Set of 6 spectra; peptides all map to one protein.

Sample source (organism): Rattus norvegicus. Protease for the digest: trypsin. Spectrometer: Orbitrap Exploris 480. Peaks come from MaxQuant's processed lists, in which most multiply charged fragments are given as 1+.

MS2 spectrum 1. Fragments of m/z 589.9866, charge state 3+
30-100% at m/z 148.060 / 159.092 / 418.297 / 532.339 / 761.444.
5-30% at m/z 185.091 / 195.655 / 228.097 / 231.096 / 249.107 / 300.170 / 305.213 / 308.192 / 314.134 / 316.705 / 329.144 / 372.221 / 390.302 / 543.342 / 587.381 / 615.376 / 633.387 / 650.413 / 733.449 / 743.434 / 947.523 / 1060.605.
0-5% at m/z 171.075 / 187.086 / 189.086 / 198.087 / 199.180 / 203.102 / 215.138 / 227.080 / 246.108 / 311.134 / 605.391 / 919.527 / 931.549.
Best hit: (+304.21)-INTQWLLTSGTTE
Reliability: high, 99%
Competing matches: none close
Fragment matches: 148.06 (y1), 159.09 (imm W), 171.08 (int. TS-H2O), 185.09 (int. TT-H2O), 189.09 (int. TS), 203.10 (int. TT), 215.14 (int. LT), 228.10 (int. TSG-H2O), 231.10 (y2-H2O), 246.11 (int. TSG), 249.11 (y2), 300.17 (int. WL), 305.21 (tag ion), 390.30 (a1), 418.30 (b1), 532.34 (b2), 605.39 (a3), 615.38 (b3-H2O), 633.39 (b3), 733.45 (a4), 743.43 (b4-H2O), 761.44 (b4), 919.53 (a5), 947.52 (b5), 1060.61 (b6)

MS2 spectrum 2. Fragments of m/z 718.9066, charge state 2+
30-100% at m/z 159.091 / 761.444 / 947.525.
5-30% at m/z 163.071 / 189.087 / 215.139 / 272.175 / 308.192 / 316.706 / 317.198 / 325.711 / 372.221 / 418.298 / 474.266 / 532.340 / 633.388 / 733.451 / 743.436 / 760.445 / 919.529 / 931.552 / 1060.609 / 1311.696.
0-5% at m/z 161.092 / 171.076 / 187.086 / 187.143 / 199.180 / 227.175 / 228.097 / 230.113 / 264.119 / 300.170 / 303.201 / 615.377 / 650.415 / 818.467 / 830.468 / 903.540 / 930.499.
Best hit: (+304.21)-INTQWLLTSG
Reliability: high, 99%
Competing matches: none close
Fragment matches: 159.09 (imm W), 161.09 (int. TS-CO), 163.07 (y2), 171.08 (int. TS-H2O), 187.14 (int. LT-CO), 189.09 (int. TS), 199.18 (int. LL-CO), 215.14 (int. LT), 227.18 (int. LL), 230.11 (int. TQ), 264.12 (y3), 272.18 (int. WL-CO), 300.17 (int. WL), 418.30 (b1), 532.34 (b2), 615.38 (b3-H2O), 633.39 (b3), 733.45 (a4), 743.44 (b4-H2O), 761.44 (b4), 919.53 (a5), 930.50 (b5-NH3), 947.53 (b5), 1060.61 (b6)

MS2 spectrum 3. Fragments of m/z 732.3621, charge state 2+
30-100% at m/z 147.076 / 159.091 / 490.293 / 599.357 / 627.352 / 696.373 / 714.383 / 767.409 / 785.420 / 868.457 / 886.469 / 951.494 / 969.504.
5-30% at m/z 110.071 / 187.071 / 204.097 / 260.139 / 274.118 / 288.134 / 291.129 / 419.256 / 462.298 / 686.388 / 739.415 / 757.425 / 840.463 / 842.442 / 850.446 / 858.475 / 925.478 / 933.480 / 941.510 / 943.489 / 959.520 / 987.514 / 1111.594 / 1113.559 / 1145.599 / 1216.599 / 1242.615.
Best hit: (+304.21)-NAHSATTWSGQ
Reliability: high, 99%
Competing matches: none close
Fragment matches: 110.07 (imm H), 147.08 (y1), 159.09 (imm W), 187.07 (y2-NH3), 204.10 (y2), 260.14 (int. TW-CO), 274.12 (int. WS), 288.13 (int. TW), 291.13 (y3), 419.26 (b1), 462.30 (a2), 490.29 (b2), 599.36 (a3), 627.35 (b3), 686.39 (a4), 696.37 (b4-H2O), 714.38 (b4), 757.43 (a5), 767.41 (b5-H2O), 785.42 (b5), 858.48 (a6), 868.46 (b6-H2O), 886.47 (b6), 959.52 (a7), 969.50 (b7-H2O), 987.51 (b7), 1242.62 (b9-H2O)

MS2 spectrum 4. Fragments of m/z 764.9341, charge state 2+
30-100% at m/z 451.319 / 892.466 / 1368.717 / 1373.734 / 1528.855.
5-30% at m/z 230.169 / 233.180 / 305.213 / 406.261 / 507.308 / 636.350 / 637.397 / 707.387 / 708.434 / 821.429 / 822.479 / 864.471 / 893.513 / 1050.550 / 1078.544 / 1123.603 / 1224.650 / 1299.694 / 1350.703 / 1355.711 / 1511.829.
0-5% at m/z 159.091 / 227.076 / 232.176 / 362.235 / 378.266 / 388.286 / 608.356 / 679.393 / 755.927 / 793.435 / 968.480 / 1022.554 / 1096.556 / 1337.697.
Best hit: (+304.21)-TTEANAWK(+304.21)
Reliability: high, 99%
Competing matches: none close
Fragment matches: 159.09 (imm W), 305.21 (tag ion), 378.27 (a1), 406.26 (b1), 451.32 (y1), 507.31 (b2), 608.36 (a3), 636.35 (b3), 637.40 (y2), 679.39 (a4), 707.39 (b4), 708.43 (y3), 755.93 (parent-H2O++), 793.44 (a5), 821.43 (b5), 822.48 (y4), 864.47 (a6), 892.47 (b6), 893.51 (y5), 1022.55 (y6), 1050.55 (a7), 1078.54 (b7), 1123.60 (y7), 1528.86 (parent)

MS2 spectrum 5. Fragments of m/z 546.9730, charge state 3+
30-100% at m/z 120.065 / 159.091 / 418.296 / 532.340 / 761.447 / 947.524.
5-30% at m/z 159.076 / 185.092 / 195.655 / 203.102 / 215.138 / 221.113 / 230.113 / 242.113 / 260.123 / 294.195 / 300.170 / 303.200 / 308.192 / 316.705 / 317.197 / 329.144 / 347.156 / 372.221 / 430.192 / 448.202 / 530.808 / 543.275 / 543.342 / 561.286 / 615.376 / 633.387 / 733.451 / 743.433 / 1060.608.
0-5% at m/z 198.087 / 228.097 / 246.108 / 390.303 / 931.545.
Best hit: (+304.21)-INTQWLLTSGTT
Reliability: high, 99%
Competing matches: none close
Fragment matches: 120.07 (y1), 159.08 (int. GT), 159.09 (imm W), 203.10 (y2-H2O), 215.14 (int. LT), 221.11 (y2), 228.10 (int. TSG-H2O), 230.11 (int. TQ), 246.11 (int. TSG), 260.12 (y3-H2O), 300.17 (int. WL), 347.16 (y4-H2O), 390.30 (a1), 418.30 (b1), 448.20 (y5-H2O), 532.34 (b2), 561.29 (y6-H2O), 615.38 (b3-H2O), 633.39 (b3), 733.45 (a4), 743.43 (b4-H2O), 761.45 (b4), 947.52 (b5), 1060.61 (b6)

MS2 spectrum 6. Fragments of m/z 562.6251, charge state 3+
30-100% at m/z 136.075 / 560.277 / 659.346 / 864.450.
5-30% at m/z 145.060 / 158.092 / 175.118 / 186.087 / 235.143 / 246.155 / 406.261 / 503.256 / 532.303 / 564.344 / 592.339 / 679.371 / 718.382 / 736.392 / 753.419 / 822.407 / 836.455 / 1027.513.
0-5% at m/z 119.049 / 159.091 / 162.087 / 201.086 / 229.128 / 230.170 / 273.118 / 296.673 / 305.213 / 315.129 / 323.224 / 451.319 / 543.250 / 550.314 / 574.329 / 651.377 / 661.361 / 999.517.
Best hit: (+304.21)-TWSGQYVGGAEAR
Reliability: high, 99%
Competing matches: none close
Fragment matches: 136.08 (imm Y), 145.06 (int. SG), 158.09 (y1-NH3), 159.09 (imm W), 175.12 (y1), 186.09 (int. GQ), 201.09 (int. AE), 229.13 (y2-NH3), 246.16 (y2), 273.12 (int. SGQ), 305.21 (tag ion), 315.13 (int. GGAE), 406.26 (b1), 503.26 (y5), 543.25 (y6-NH3), 560.28 (y6), 564.34 (a2), 574.33 (b2-H2O), 592.34 (b2), 651.38 (a3), 659.35 (y7), 661.36 (b3-H2O), 679.37 (b3), 718.38 (b4-H2O), 736.39 (b4), 822.41 (y8), 836.46 (a5), 864.45 (b5), 999.52 (a6), 1027.51 (b6)

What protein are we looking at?
Streptavidin (P22629, Streptomyces avidinii).

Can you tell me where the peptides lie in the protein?
NAHSATTWSGQ (109-119), TWSGQYVGGAEAR (115-127), INTQWLLTSG (128-137), INTQWLLTSGTT (128-139), INTQWLLTSGTTE (128-140), TTEANAWK (138-145).

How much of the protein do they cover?
Residue count: 37 covered of 183 total (20%).